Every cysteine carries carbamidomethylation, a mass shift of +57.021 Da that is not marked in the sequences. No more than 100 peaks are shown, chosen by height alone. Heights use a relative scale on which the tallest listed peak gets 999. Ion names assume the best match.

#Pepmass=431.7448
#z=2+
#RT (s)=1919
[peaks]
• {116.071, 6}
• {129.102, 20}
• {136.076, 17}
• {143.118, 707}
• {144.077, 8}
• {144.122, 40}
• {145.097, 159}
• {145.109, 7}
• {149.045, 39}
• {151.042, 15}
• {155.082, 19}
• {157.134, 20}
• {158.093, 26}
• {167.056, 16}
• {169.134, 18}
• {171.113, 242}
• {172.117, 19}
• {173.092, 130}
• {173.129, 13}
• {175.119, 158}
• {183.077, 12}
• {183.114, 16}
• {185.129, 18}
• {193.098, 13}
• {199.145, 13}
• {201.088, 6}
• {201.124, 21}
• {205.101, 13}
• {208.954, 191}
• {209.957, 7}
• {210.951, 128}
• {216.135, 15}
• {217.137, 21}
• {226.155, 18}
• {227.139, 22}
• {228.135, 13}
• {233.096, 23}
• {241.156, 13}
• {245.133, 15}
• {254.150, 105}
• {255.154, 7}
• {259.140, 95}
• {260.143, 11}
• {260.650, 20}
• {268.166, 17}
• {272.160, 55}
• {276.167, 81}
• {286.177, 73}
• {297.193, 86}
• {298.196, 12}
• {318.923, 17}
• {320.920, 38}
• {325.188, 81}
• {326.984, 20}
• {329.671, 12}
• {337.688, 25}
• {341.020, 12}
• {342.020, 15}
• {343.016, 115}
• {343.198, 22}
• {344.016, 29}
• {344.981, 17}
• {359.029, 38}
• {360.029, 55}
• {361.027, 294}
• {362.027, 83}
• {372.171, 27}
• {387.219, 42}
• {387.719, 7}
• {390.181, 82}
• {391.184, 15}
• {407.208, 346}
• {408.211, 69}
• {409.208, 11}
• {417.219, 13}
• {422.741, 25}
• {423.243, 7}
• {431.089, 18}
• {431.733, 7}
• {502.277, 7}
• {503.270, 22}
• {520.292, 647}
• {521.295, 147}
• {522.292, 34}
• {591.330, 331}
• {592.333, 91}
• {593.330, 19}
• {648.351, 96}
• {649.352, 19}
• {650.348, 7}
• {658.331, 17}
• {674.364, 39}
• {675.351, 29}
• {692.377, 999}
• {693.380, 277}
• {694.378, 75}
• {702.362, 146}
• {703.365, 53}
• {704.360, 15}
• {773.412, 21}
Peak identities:
m/z 175.119: y1 +R
m/z 276.167: y2 +T
m/z 407.208: y3 +M
m/z 520.292: y4 +I
m/z 260.650: y4²⁺
m/z 591.330: y5 +A
m/z 692.377: y6 +T
m/z 171.113: b2 +AV
m/z 272.160: b3 +T
m/z 343.198: b4 +A
m/z 158.093: y1-NH3
m/z 259.140: y2-NH3
m/z 390.181: y3-NH3
m/z 502.277: y4-H2O
m/z 503.270: y4-NH3
m/z 674.364: y6-H2O
m/z 675.351: y6-NH3
m/z 337.688: y6-H2O²⁺
m/z 387.219: y7-H2O²⁺
m/z 254.150: b3-H2O
m/z 325.188: b4-H2O
m/z 143.118: a2
m/z 422.741: p-H2O²⁺
m/z 145.097: int(TA-CO)
m/z 155.082: int(TA-H2O)
m/z 157.134: int(AI-CO)
m/z 173.092: int(TA)
m/z 173.129: int(VT-CO)
m/z 183.114: int(VT-H2O)
m/z 185.129: int(AI)
m/z 201.124: int(VT)
m/z 205.101: int(MT-CO)
m/z 217.137: int(IM-CO)
m/z 233.096: int(MT)
m/z 245.133: int(IM)
m/z 268.166: int(TAI-H2O)
m/z 286.177: int(TAI)
m/z 417.219: int(TAIM)
m/z 144.122: a2 iso1
m/z 172.117: b2 iso1
m/z 255.154: b3-H2O iso1
m/z 260.143: y2-NH3 iso1
m/z 387.719: y7-H2O²⁺ iso1
m/z 391.184: y3-NH3 iso1
m/z 408.211: y3 iso1
m/z 423.243: p-H2O²⁺ iso1
m/z 521.295: y4 iso1
m/z 592.333: y5 iso1
m/z 693.380: y6 iso1
m/z 694.378: y6 iso2
Suggested sequence: AVTAIMTR, 99%
Chemical formula: C36H67N11O11S
Calculated mass: 861.4742 Da
Source protein: Transformation/transcription domain-associated protein (TRRAP, Q9Y4A5)
Protein positions: 3814-3821
Residues the ladder does not order: A1-V2

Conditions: Organism(s): Homo sapiens. The proteins underwent trypsin digestion. For these spectra the fragmentation method was HCD.